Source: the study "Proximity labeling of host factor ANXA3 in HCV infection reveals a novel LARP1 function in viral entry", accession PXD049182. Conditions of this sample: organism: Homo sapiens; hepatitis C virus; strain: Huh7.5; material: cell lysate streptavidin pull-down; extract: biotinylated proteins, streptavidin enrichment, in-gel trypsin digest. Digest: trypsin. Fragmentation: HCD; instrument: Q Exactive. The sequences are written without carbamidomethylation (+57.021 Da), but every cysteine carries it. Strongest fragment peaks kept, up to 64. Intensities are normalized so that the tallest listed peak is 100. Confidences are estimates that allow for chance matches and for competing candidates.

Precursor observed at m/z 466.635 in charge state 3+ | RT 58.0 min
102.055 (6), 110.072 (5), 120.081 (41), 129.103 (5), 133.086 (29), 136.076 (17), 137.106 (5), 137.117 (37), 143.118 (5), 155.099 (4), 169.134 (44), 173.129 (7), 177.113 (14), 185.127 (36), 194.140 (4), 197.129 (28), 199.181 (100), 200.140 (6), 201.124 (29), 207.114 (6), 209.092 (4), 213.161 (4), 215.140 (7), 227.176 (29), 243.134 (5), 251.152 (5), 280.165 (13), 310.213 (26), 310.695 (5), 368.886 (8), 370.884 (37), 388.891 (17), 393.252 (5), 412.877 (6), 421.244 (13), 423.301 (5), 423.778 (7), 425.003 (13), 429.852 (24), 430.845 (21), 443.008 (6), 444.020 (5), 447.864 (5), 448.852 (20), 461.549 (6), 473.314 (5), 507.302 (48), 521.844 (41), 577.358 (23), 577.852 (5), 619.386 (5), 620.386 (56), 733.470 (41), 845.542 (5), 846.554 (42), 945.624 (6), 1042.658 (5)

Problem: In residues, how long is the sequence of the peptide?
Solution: Length: 12 residues.

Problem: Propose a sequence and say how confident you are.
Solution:
- LLEPVLLLGK[+8.0142]ER[+10.0083]	0.99

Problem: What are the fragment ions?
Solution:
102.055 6 Imm-E
110.072 5 unknown
120.081 41 unknown
129.103 5 unknown
133.086 29 unknown
136.076 17 unknown
137.106 5 unknown
137.117 37 unknown
143.118 5 unknown
155.099 4 unknown
169.134 44 int PV-CO
173.129 7 unknown
177.113 14 unknown
185.127 36 y1
194.140 4 int GK[+8.0142]
197.129 28 int PV
199.181 100 a2
200.140 6 unknown
201.124 29 unknown
207.114 6 unknown
209.092 4 unknown
213.161 4 int VL
215.140 7 int LE-CO
227.176 29 b2
243.134 5 int LE
251.152 5 unknown
280.165 13 unknown
310.213 26 int PVL
310.695 5 y5++
368.886 8 unknown
370.884 37 unknown
388.891 17 unknown
393.252 5 unknown
412.877 6 unknown
421.244 13 unknown
423.301 5 unknown
423.778 7 y7++
425.003 13 unknown
429.852 24 unknown
430.845 21 unknown
443.008 6 unknown
444.020 5 unknown
447.864 5 unknown
448.852 20 unknown
461.549 6 unknown
473.314 5 y8++
507.302 48 y4
521.844 41 y9++
577.358 23 y10-H2O++
577.852 5 y10-NH3++
619.386 5 unknown
620.386 56 y5
733.470 41 y6
845.542 5 unknown
846.554 42 y7
945.624 6 y8
1042.658 5 unknown

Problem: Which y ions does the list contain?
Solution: y1, y4, y5, y6, y7, y8 and y9.

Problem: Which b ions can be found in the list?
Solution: b2.

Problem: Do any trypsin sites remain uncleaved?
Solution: No missed cleavages.